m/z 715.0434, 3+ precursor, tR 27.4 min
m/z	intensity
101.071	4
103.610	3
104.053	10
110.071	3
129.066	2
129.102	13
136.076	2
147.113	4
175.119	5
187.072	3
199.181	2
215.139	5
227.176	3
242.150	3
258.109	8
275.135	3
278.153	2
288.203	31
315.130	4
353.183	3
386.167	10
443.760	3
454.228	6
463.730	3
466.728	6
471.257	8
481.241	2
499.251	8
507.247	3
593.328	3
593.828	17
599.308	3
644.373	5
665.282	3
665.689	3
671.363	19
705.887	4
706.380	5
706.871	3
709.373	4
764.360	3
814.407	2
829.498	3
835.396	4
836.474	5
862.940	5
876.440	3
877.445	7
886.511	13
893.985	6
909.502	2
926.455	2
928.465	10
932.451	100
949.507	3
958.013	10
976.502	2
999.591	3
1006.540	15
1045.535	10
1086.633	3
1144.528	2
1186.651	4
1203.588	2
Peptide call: MPQDGRIQMSIGGKQIDLR [secure]
Modifications: none | Monoisotopic mass: 2142.1038 Da | Mass error: +2.1 ppm | Intensity explained: 36% | Backbone bonds with an ion: 13 of 18 | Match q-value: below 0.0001 | Observed mass: 2142.108 Da
Labelled peaks: imm. Q (101.071), imm. M (104.053), y(1) (175.119), y(2) (288.203), y(8)^2+ (443.760), b(8)^2+ (463.730), y(5) (644.373), y(18)^3+ (671.363), precursor-NH3^3+ (709.373), b(15)^2+ (814.407), y(7) (829.498), y(15)^2+ (836.474), y(8) (886.511), y(16)^2+ (893.985), b(8) (926.455), b(17)^2+ (928.465), y(17)-NH3^2+ (949.507), y(17)^2+ (958.013), b(18)-NH3^2+ (976.502), y(9) (999.591), y(18)^2+ (1006.540), y(10) (1086.633), b(10) (1144.528)

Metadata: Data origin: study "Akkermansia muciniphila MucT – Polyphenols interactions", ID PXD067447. This one is from Akkermansia muciniphila ATCC BAA-835. The sample: strain: MucT (ATCC BAA-835); material: cells; medium: basal medium; treatment: vehicle control; time: 21 h. Enzymatic digestion was performed using trypsin. MS2 spectra: HCD, acquired on Orbitrap Exploris 480.